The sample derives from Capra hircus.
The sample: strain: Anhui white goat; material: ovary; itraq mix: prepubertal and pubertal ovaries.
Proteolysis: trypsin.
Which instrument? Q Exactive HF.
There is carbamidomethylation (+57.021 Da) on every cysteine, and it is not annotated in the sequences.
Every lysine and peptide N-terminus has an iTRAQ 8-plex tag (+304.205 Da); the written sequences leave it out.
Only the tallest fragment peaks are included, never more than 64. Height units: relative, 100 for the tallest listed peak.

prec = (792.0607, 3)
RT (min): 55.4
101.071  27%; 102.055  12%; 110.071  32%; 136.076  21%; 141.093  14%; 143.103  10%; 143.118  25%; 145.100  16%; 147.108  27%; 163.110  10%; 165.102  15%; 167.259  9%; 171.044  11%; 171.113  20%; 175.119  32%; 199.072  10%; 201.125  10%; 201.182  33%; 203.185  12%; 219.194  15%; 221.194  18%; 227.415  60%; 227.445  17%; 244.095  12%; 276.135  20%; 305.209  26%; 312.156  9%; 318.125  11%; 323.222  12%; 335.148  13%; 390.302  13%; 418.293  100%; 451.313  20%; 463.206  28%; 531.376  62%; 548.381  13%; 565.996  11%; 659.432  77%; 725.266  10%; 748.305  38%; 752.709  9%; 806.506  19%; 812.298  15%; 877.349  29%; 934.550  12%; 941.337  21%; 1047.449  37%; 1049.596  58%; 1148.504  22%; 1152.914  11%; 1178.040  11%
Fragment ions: 175.12 y1 | 335.15 y2 | 463.21 y3 | 725.27 y5 | 812.30 y6 | 941.34 y7 | 418.29 b1 | 531.38 b2 | 659.43 b3 | 806.51 b4 | 934.55 b5 | 1049.60 b6 | 318.13 y2-NH3 | 748.31 y6-CH4SO | 1047.45 y9-CH4SO | 390.30 a1 | 143.12 int GI-CO | 171.11 int GI | 276.14 int QF | 101.07 immonium Q | 102.06 immonium E | 305.21 cleaved tag
Leading candidate: LLQFQDLTGIESM[Oxidation]DQCR
Match probability: 99%
Next best: none in contention
Chemical formula: C93[13C]7H164N27[15N]O34S2
Calculated monoisotopic mass: 2373.1611 Da
Share of listed intensity explained: 58%
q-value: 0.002
Source protein: FAS-associated factor 2 (FAF2, A0A452FNC1)
Protein's organism: Capra hircus
Order not shown by the fragments: L7-I10, M13-D14